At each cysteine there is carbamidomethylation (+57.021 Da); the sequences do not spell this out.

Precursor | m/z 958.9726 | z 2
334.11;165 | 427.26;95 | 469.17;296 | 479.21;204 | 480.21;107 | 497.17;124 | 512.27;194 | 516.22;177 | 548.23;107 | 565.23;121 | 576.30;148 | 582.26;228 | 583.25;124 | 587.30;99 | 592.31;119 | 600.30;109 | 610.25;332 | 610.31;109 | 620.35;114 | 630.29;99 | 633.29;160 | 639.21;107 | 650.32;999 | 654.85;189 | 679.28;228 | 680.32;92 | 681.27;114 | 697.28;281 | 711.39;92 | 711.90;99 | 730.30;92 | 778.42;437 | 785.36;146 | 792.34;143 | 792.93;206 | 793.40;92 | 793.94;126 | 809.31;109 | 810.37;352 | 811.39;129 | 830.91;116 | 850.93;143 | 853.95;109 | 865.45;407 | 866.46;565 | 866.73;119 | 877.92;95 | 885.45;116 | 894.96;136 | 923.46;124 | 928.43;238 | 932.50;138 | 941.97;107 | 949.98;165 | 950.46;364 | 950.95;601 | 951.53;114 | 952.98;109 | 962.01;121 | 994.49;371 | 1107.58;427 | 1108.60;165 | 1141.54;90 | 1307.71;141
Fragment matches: y5 = 650.32, y6 = 778.42, y7 = 865.45, y8 = 994.49, y9 = 1107.58, y11 = 1307.71, b3 = 334.11, b4 = 497.17, b5 = 610.25, b6 = 697.28, b7 = 810.37, b8 = 923.46, y5-NH3 = 633.29, b6-H2O = 679.28, a4 = 469.17, a5 = 582.26, precursor-H2O 2+ = 949.98, precursor-NH3 2+ = 950.46, internal SDYI = 479.21
Top candidate: MSDYISLLESKPTNYR (prob. 99%)
Elemental formula: C84H133N21O28S
Calculated mass: 1915.9350 Da
Precursor mass error: -2.3 ppm
Explained intensity: 47%
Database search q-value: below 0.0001
Neutral mass: 1915.931 Da
Order not shown by the fragments: M1-D3, P12-R16

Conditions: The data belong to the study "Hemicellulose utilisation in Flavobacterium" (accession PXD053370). Species of origin: Flavobacterium sp. F52. Sample conditions: strain: DSM2064 (UW101); material: whole cells; medium: minimal A medium with xyloglucan. The proteins were cleaved with trypsin. Acquisition was done on Orbitrap Fusion.